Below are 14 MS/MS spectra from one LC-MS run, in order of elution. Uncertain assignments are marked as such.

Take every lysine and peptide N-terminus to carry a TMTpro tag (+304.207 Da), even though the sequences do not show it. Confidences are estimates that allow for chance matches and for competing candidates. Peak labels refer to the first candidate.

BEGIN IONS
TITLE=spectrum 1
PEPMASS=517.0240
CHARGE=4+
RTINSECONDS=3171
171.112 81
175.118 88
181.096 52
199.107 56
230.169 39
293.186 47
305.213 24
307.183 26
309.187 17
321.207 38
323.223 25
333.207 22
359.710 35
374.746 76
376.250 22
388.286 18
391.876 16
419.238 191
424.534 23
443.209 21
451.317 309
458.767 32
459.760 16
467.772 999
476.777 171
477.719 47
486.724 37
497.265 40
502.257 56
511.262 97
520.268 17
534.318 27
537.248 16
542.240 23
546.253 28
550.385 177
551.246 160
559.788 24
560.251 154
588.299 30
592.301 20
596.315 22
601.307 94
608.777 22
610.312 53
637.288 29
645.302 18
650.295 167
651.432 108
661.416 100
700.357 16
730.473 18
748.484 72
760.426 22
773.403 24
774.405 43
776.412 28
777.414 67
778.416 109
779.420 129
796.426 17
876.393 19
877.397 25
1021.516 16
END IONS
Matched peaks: y1+ (451.317) | y2+ (550.385) | b9-H2O++ (650.295) | b7-H2O++ (551.246) | b7++ (560.251) | y3+ (651.432) | b7-H3PO4++ (511.262) | y4++ (374.746) | y4+ (748.484) | b9-H3PO4++ (610.312) | b6-H2O++ (486.724) | b4-H3PO4++ (359.710) | tag ion (305.213) | b8-H3PO4++ (559.788) | b8++ (608.777) | b5-H2O++ (443.209) | y4-H2O+ (730.473) | b3-H3PO4++ (309.187) | b7-H3PO4+ (1021.516)
Peptide: RSS(+79.97)TSSEPTPTVK
ID confidence: possible, 55%
Close rivals: RS(+79.97)STSSEPTPTVK [unlikely, 35%]; RSST(+79.97)SSEPTPTVK [unlikely, 5%]
Localization is not certain.

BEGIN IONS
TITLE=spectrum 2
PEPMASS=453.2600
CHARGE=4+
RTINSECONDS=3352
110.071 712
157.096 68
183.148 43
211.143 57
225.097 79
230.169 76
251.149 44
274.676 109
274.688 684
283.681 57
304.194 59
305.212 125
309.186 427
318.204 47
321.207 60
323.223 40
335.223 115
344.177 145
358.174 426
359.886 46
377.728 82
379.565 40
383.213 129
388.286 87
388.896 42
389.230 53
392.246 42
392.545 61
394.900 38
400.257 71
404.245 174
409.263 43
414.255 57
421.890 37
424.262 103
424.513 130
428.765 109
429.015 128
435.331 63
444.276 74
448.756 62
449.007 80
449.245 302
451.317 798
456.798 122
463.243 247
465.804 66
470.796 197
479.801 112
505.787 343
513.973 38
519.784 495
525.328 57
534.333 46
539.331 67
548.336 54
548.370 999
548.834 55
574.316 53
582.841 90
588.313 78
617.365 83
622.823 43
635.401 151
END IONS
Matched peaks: y2+ (548.370) | y1+ (451.317) | H immonium (110.071) | y2++ (274.688) | b6++ (519.784) | b3-H3PO4++ (309.186) | b3++ (358.174) | b5++ (463.243) | b6-H3PO4++ (470.796) | y3+ (635.401) | prec-H3PO4++++ M+1 (429.015) | tag ion (305.212) | b2++ (274.676) | prec-H3PO4++++ (428.765) | b8-H3PO4++ (582.841) | b3-H3PO4+ (617.365) | y4-H2O++ (377.728) | prec-NH3++++ (449.007) | HS internal (225.097) | b7++ (588.313) | prec-H2O++++ (448.756) | b7+++ (392.545) | b5-H3PO4++ (414.255) | PI internal (211.143) | y3++ (318.204) | IH internal (251.149) | PI-CO internal (183.148) | b8-H2O++ (622.823) | b1+ (392.246)
Peptide: SRS(+79.97)PIIHSPK
ID confidence: confident, 99%
Modified residues: phosphorylation on S3; Order taken from the database: P4-I5

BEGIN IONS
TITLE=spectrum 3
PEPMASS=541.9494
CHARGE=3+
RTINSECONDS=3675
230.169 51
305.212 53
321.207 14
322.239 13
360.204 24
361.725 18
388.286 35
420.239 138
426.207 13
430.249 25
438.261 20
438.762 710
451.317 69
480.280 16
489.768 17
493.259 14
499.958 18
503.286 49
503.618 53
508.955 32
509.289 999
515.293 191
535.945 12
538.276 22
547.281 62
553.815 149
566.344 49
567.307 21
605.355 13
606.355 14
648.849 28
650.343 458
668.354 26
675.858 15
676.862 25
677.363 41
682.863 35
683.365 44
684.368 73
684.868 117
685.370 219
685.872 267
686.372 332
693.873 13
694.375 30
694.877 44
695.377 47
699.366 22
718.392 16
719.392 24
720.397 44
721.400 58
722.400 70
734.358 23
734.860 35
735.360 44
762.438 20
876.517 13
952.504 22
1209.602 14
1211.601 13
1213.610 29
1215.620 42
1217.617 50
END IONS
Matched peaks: prec-H3PO4+++ (509.289) | y5++ (438.762) | b3-H3PO4+ (650.343) | y7-H3PO4++ (553.815) | b1+ (420.239) | y1+ (451.317) | tag ion (305.212) | y2+ (566.344) | y5-NH3++ (430.249) | b7-H3PO4++ (538.276) | b2+ (567.307) | y4-NH3+ (762.438) | y3++ (361.725) | y6-H3PO4++ (480.280) | y5+ (876.517) | PGRD internal (426.207) | prec-H2O+++ (535.945)
Peptide: DFT(+79.97)PGRDK
ID confidence: confident, 99%
Modified residues: phosphorylation on T3; Order taken from the database: P4-G5

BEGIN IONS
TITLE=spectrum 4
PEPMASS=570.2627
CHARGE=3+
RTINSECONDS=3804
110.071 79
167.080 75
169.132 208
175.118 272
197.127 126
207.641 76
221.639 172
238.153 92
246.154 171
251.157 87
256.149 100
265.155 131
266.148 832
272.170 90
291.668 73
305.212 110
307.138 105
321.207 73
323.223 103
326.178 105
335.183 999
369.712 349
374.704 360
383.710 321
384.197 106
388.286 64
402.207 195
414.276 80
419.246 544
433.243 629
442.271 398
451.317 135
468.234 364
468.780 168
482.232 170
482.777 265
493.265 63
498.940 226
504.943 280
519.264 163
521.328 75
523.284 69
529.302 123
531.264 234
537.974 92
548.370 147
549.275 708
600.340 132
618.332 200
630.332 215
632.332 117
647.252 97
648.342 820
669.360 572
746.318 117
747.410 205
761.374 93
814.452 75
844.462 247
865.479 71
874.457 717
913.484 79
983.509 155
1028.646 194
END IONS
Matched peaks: b4-H3PO4++ (335.183) | y6-H3PO4+ (648.342) | y5-H3PO4+ (549.275) | b6-H3PO4++ (433.243) | b4-H3PO4+ (669.360) | b1+ (442.271) | b5-H3PO4++ (383.710) | y1+ (175.118) | b7-H3PO4++ (482.777) | y8-H3PO4+ (844.462) | PV-CO internal (169.132) | y7-H3PO4+ (747.410) | y4-H3PO4+ (402.207) | b1++ (221.639) | y2+ (246.154) | b6++ (482.232) | b3+ (600.340) | b2++ (265.155) | PV internal (197.127) | b2+ (529.302) | y6+ (746.318) | tag ion (305.212) | b2-H2O++ (256.149) | y5+ (647.252) | a1+ (414.276) | H immonium (110.071) | b3-H2O++ (291.668) | b6-H3PO4+ (865.479)
Peptide: HSAS(+79.97)PVVFSS(+79.97)AR
ID confidence: likely, 75%
Close rivals: HSAS(+79.97)PVVFS(+79.97)SAR [unlikely, 25%]
Localization is not certain.

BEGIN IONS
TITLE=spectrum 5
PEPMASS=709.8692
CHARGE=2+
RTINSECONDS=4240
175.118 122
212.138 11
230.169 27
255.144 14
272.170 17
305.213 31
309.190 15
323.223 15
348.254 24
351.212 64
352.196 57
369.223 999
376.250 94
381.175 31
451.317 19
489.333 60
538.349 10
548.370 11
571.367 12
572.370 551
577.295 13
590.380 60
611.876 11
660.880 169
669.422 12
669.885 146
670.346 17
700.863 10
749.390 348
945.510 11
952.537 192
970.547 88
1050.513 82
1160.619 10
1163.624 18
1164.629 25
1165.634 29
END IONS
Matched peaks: y3+ (369.223) | b3-H3PO4+ (572.370) | y7+ (749.390) | b7-H3PO4+ (952.537) | prec-H3PO4++ (660.880) | y1+ (175.118) | b1+ (376.250) | b7+ (1050.513) | y3-H2O+ (351.212) | b2+ (489.333) | y3-NH3+ (352.196) | tag ion (305.213) | PPAD internal (381.175) | a1+ (348.254) | y2+ (272.170) | b3+ (670.346) | y2-NH3+ (255.144) | b4-H3PO4+ (669.422) | y9-H3PO4+ (945.510) | prec-H2O++ (700.863)
Peptide: ALT(+79.97)PPADPPR
ID confidence: confident, 99%
Modified residues: phosphorylation on T3; Order taken from the database: P4-D7

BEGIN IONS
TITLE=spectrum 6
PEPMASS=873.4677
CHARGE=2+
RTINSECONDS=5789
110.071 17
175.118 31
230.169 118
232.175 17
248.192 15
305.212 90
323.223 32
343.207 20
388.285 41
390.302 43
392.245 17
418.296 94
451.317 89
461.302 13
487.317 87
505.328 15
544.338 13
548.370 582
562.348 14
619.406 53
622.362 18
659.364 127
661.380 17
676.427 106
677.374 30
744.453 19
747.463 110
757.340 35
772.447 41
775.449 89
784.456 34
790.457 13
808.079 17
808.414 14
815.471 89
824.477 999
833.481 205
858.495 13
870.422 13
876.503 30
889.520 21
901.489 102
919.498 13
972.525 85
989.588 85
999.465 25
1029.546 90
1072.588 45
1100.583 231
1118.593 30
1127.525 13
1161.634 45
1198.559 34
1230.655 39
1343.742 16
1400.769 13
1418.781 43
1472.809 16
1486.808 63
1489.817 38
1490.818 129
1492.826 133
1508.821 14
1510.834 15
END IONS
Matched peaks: prec-H3PO4++ (824.477) | y2+ (548.370) | b9-H3PO4+ (1100.583) | b4-H3PO4+ (659.364) | y5+ (747.463) | y4+ (676.427) | b6-H3PO4+ (901.489) | b1+ (418.296) | tag ion (305.212) | b8-H3PO4+ (1029.546) | y1+ (451.317) | b2-H3PO4+ (487.317) | y7+ (989.588) | b7-H3PO4+ (972.525) | y3+ (619.406) | y9+ (1161.634) | a1+ (390.302) | b5-H3PO4+ (772.447) | y10-H3PO4+ (1230.655) | b4+ (757.340) | b9+ (1198.559) | y6+ (876.503) | b6+ (999.465) | b8+ (1127.525) | b5+ (870.422) | y6-H2O+ (858.495) | b3-H3PO4+ (544.338)
Peptide: LS(+79.97)GDLEAGAPK
ID confidence: probable, 95%
Modified residues: phosphorylation on S2; Order taken from the database: G3-D4

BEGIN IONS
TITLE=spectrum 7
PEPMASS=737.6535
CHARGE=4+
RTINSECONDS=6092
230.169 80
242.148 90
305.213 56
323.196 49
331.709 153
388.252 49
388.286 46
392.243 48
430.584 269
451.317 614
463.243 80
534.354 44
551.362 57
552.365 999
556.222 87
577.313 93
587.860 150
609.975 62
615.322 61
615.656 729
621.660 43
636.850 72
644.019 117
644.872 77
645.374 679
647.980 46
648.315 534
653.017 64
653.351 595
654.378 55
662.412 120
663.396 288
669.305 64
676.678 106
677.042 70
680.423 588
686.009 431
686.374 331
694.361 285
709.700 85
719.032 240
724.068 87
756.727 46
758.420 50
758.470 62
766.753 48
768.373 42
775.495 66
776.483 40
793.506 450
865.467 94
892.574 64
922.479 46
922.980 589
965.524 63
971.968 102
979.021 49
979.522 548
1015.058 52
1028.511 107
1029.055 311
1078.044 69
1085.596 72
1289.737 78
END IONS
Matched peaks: y2+ (552.365) | b6-H3PO4++ (645.374) | y1+ (451.317) | b11-H3PO4++ (922.980) | y3+ (680.423) | b12-H3PO4++ (979.522) | b11+++ (648.315) | y4+ (793.506) | b12+++ (686.009) | b13-H3PO4++ (1029.055) | y3-NH3+ (663.396) | b6++ (694.361) | b13+++ (719.032) | y3-H2O++ (331.709) | b5-H3PO4++ (587.860) | y3-H2O+ (662.412) | b12++ (1028.511) | b11++ (971.968) | b10-H3PO4++ (865.467) | LQ internal (242.148) | PEVDD internal (556.222) | b6+++ (463.243) | b6-H3PO4+ (1289.737) | b14-H3PO4++ (1085.596) | b5++ (636.850) | b13++ (1078.044) | y4-H2O+ (775.495) | PEVDDL internal (669.305) | y5+ (892.574) | b10+++ (609.975) | tag ion (305.213) | b8-H3PO4++ (758.420) | y4-H2O++ (388.252) | b14+++ (756.727) | y2-H2O+ (534.354) | y4-NH3+ (776.483)
Peptide: S(+79.97)RPKDDPEVDDLVLQTK
ID confidence: likely, 65%

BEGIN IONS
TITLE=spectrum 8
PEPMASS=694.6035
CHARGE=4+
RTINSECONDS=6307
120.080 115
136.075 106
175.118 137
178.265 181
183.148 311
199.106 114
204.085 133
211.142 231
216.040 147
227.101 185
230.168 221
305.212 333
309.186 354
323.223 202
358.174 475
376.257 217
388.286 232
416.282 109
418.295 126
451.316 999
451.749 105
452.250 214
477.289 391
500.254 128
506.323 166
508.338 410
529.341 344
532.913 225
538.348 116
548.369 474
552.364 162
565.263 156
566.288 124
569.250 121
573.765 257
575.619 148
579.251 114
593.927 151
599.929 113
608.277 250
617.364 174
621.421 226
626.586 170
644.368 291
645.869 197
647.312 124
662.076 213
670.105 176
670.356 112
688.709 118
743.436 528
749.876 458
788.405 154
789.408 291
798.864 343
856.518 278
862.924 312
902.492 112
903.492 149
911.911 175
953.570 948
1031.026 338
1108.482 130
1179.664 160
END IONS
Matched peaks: y8+ (953.570) | y6+ (743.436) | b3++ (358.174) | b11-H3PO4++ (749.876) | y8++ (477.289) | b3-H3PO4++ (309.186) | y4+ (529.341) | b11++ (798.864) | y18++ (1031.026) | tag ion (305.212) | b13-H3PO4++ (862.924) | PL-CO internal (183.148) | y14-H2O++ (789.408) | y5+ (644.368) | y7+ (856.518) | b13+++ (608.277) | PL internal (211.142) | b11+++ (532.913) | EP internal (227.101) | prec-H3PO4++++ (670.105) | b13++ (911.911) | b3-H3PO4+ (617.364) | y10+ (1179.664) | b12+++ (565.263) | y1+ (175.118) | EP-CO internal (199.106) | prec-H3PO4++++ M+1 (670.356)
Peptide: SRS(+79.97)PPDRDATEPEPLVDQLIR
ID confidence: likely, 80%
Close rivals: S(+79.97)RSPPDRDATEPEPLVDQLIR [unlikely, 5%]
Localization is not certain.

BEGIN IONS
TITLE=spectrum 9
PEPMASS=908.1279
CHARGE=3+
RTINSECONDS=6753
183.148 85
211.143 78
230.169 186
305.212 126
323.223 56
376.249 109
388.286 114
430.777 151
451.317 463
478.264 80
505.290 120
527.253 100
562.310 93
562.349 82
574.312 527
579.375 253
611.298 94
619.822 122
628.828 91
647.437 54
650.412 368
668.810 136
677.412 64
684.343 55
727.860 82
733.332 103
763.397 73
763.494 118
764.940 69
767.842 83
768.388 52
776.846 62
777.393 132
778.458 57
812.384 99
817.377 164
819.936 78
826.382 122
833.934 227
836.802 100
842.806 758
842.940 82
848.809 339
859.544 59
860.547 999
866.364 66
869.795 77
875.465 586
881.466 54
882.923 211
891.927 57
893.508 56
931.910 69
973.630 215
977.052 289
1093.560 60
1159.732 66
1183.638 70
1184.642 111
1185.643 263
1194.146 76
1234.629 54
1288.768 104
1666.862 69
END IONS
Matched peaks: y5+ (860.547) | prec-H3PO4+++ (875.465) | b3-H3PO4+ (574.312) | y1+ (451.317) | y3+ (650.412) | y16-H3PO4++ (977.052) | y2+ (579.375) | y6+ (973.630) | b14-H3PO4++ (882.923) | y5++ (430.777) | b10-H3PO4++ (668.810) | y11-NH3++ (777.393) | tag ion (305.212) | b13-H3PO4++ (826.382) | b2+ (505.290) | y4+ (763.494) | b1+ (376.249) | y9+ (1288.768) | b11-H3PO4++ (733.332) | b7++ (527.253) | b9-H3PO4++ (611.298) | LP-CO internal (183.148) | y2-NH3+ (562.349) | b7-H3PO4++ (478.264) | LP internal (211.143) | b14++ (931.910) | b13-H2O++ (866.364) | y8+ (1159.732) | b12-H3PO4++ (776.846)
Peptide: AES(+79.97)PAGRVS(+79.97)DESVLPLAQK
ID confidence: confident, 99%
Modified residues: phosphorylation on S3 and phosphorylation on S9; Order taken from the database: S3-R7, V8-D10, S12-V13

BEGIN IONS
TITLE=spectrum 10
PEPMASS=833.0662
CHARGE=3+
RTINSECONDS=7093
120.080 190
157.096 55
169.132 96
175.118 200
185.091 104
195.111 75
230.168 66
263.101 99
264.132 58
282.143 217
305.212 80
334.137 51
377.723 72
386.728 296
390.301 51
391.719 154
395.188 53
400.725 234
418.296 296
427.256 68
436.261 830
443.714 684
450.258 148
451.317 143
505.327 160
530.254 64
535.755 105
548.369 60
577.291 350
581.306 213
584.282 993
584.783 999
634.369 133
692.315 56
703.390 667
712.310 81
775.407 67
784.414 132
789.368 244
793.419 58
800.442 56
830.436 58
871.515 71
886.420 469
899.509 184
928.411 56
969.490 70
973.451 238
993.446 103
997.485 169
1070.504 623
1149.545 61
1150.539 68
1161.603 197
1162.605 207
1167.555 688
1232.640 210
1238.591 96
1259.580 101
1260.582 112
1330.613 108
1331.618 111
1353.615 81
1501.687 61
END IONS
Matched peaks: y11++ M+1 (584.783) | y11++ (584.282) | y11+ (1167.555) | y8++ (443.714) | b4-H3PO4+ (703.390) | y10+ (1070.504) | y8+ (886.420) | y5+ (577.291) | b1+ (418.296) | y7+ (789.368) | y9+ (973.451) | PPS internal (282.143) | b9-H3PO4+ (1232.640) | b8-H3PO4+ M+1 (1162.605) | y1+ (175.118) | b8-H3PO4+ (1161.603) | F immonium (120.080) | b6-H3PO4+ (899.509) | b6+ (997.485) | b2+ (505.327) | b3+ (634.369) | b8+ M+1 (1260.582) | b9+ M+1 (1331.618) | b9+ (1330.613) | y10++ (535.755) | PS internal (185.091) | b8+ (1259.580) | FD internal (263.101) | y12+ (1238.591) | y13+ (1353.615) | tag ion (305.212) | PP internal (195.111) | a6+ (969.490) | y11-NH3+ (1150.539) | PVFDA internal (530.254) | y11-H2O+ (1149.545) | PPS-H2O internal (264.132) | y6+ (692.315) | b5-H3PO4+ (800.442) | PS-CO internal (157.096) | y7++ (395.188) | a1+ (390.301) | FDA internal (334.137)
Peptide: LSES(+79.97)PVFDAPPSPPDSLSDR
ID confidence: confident, 98%
Modified residues: phosphorylation on S4; Order taken from the database: S4-V6, S16-D19

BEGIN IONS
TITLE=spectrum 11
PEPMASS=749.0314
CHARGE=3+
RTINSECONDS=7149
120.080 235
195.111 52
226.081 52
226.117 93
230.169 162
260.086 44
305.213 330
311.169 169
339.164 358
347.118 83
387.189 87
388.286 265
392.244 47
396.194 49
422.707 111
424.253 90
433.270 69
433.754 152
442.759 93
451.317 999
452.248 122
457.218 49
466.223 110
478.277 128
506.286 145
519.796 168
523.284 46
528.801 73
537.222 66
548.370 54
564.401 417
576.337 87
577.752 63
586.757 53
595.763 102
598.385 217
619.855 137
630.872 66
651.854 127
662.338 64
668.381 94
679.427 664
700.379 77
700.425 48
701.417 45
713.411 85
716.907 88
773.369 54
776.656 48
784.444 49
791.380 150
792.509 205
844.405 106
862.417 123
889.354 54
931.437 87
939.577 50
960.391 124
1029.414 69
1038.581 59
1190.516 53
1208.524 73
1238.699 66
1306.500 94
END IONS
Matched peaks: y1+ (451.317) | y3+ (679.427) | y2+ (564.401) | tag ion (305.213) | F immonium (120.080) | y4+ (792.509) | b5-H3PO4+ (791.380) | b2+ (506.286) | b6+ (960.391) | b6-H3PO4+ (862.417) | b10+ (1306.500) | SSGD internal (347.118) | b10-H3PO4+ (1208.524) | b7-H2O+ (1029.414) | b4-H3PO4+ (662.338) | b5+ (889.354) | y5+ (939.577) | b1+ (392.244) | SGD internal (260.086)
Peptide: SNS(+79.97)SEASSGDFLDLK
ID confidence: possible, 55%
Close rivals: SNSS(+79.97)EASSGDFLDLK [possible, 45%]
Localization is not certain.

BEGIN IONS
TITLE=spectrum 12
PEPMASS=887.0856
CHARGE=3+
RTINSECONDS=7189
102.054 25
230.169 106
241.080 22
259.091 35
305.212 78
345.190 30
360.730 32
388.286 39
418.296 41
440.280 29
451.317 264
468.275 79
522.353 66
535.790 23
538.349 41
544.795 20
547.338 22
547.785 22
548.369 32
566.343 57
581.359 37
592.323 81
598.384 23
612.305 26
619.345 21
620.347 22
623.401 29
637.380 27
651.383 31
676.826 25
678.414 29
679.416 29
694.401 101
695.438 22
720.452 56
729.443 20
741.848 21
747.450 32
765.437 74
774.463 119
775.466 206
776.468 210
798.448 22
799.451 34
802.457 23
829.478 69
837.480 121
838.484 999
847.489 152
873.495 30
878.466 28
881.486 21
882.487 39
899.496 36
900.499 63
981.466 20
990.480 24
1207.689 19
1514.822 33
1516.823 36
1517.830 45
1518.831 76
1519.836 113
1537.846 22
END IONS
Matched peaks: y1+ (451.317) | y4+ (694.401) | tag ion (305.212) | y5+ (765.437) | y2+ (566.343) | b1+ (418.296) | b4+ (747.450) | y3+ (637.380) | E immonium (102.054) | b2+ (547.338) | y3-NH3+ (620.347) | b4-H2O+ (729.443)
Peptide: LESLYS(+79.97)DEEEESVAGADK
ID confidence: possible, 60%
Close rivals: LES(+79.97)LYSDEEEESVAGADK [unlikely, 20%]; LESLY(+79.97)SDEEEESVAGADK [unlikely, 5%]
Localization is not certain.

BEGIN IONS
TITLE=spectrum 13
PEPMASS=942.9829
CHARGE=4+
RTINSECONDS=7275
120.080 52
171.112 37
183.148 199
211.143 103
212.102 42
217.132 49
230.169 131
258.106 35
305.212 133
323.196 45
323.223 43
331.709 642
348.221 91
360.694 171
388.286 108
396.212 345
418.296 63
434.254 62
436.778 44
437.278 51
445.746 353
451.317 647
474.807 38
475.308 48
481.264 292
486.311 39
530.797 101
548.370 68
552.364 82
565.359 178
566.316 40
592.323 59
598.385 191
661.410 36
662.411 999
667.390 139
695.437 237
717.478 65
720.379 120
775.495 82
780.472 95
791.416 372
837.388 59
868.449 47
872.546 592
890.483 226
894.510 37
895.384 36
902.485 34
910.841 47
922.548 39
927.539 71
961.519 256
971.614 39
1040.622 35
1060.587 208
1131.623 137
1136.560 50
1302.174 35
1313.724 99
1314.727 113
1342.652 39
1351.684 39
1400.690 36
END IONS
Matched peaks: y3+ (662.411) | y1+ (451.317) | y3++ (331.709) | y5+ (872.546) | b5+ (791.416) | b7+ (961.519) | b6+ (890.483) | b8+ (1060.587) | PL-CO internal (183.148) | y2+ (565.359) | b9+ (1131.623) | tag ion (305.212) | b4+ (720.379) | b11-H3PO4+ M+1 (1314.727) | PL internal (211.143) | b11-H3PO4+ (1313.724) | y4+ (775.495) | b1+ (434.254) | b3+ (592.323) | y3-NH3++ (323.196) | y5++ (436.778) | PN internal (212.102) | y6+ (971.614) | y6++ (486.311) | AV internal (171.112)
Peptide: ESAQAVAVALS(+79.97)PKES(+79.97)SEDTEVPLPNK
ID confidence: unlikely, 35%
Close rivals: ESAQAVAVALS(+79.97)PKESS(+79.97)EDTEVPLPNK [unlikely, 35%]; ESAQAVAVALS(+79.97)PKESSEDT(+79.97)EVPLPNK [unlikely, 15%]; ESAQAVAVALSPKES(+79.97)S(+79.97)EDTEVPLPNK [unlikely, 5%]
Localization is not certain.

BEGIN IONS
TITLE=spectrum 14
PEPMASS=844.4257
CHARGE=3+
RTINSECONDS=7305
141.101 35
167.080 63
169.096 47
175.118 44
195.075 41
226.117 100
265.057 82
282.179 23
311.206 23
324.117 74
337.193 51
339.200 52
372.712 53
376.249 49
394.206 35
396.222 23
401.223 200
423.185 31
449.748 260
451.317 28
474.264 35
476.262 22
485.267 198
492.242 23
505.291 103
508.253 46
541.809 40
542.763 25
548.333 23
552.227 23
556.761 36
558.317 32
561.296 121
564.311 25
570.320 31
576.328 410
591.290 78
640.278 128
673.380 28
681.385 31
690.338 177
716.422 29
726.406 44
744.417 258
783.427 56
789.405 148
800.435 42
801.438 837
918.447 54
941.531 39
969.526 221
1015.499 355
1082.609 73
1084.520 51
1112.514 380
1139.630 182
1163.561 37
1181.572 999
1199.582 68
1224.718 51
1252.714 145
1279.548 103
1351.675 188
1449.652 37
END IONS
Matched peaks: y11-H3PO4+ (1181.572) | b6+ (801.438) | b3+ (576.328) | y9+ (1015.499) | b5+ (744.417) | b8+ (969.526) | y13-H3PO4+ (1351.675) | b10+ (1139.630) | y6+ (690.338) | y7+ (789.405) | b11+ (1252.714) | y11++ (640.278) | y5+ (561.296) | b2+ (505.291) | y11+ (1279.548) | PAG internal (226.117) | PS(+79.97) internal (265.057) | y11-H3PO4++ (591.290) | b9+ (1082.609) | b6-H2O+ (783.427) | y8+ (918.447) | GPAL internal (339.200) | y10-H3PO4+ (1084.520) | a11+ (1224.718) | b1+ (376.249) | AP internal (169.096) | y9++ (508.253) | y1+ (175.118) | b5-H2O+ (726.406) | a8+ (941.531) | y13+ (1449.652) | y4+ (474.264) | AP-CO internal (141.101) | PAGPA internal (394.206) | b3-H2O+ (558.317) | a5+ (716.422) | b4+ (673.380) | y10-H3PO4++ (542.763) | a3+ (548.333) | PAL internal (282.179)
Peptide: AEAPAGPALGLPS(+79.97)PEVESGLER
ID confidence: confident, 99%
Modified residues: phosphorylation on S13; Order taken from the database: P7-A8, P12-S13, G19-E21

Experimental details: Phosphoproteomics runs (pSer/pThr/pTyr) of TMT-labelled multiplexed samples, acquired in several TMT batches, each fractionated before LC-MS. Conditions of this sample: fraction: 5. The protein sample was treated with trypsin for digestion. The data were collected using HCD fragmentation.